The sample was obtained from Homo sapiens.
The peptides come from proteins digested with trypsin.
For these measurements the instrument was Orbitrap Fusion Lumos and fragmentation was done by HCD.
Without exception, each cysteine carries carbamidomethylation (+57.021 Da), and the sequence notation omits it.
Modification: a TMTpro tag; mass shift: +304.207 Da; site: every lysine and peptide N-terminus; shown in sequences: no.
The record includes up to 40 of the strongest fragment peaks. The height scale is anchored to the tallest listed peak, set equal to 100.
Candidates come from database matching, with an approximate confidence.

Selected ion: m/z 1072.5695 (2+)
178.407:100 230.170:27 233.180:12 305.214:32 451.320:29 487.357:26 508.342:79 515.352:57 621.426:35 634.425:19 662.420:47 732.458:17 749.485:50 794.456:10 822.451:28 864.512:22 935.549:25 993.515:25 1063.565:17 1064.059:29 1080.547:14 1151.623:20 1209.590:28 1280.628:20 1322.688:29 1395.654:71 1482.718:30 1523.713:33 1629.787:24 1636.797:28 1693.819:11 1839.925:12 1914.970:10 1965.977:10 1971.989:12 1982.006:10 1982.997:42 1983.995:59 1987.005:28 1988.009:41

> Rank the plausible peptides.
* PLFCGNSEADQLGK (prob. 0.99)

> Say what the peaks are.
451.320 [y1], 508.342 [y2], 621.426 [y3], 749.485 [y4], 864.512 [y5], 935.549 [y6], 1151.623 [y8], 1322.688 [y10], 1482.718 [y11], 1629.787 [y12], 515.352 [b2], 662.420 [b3], 822.451 [b4], 993.515 [b6], 1080.547 [b7], 1209.590 [b8], 1280.628 [b9], 1395.654 [b10], 1523.713 [b11], 1636.797 [b12], 1693.819 [b13], 732.458 [y4-NH3], 487.357 [a2], 634.425 [a3], 794.456 [a4], 1063.565 [precursor-H2O++], 1064.059 [precursor-NH3++], 305.214 [tag ion]

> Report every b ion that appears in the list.
b2, b3, b4, b6, b7, b8, b9, b10, b11, b12 and b13.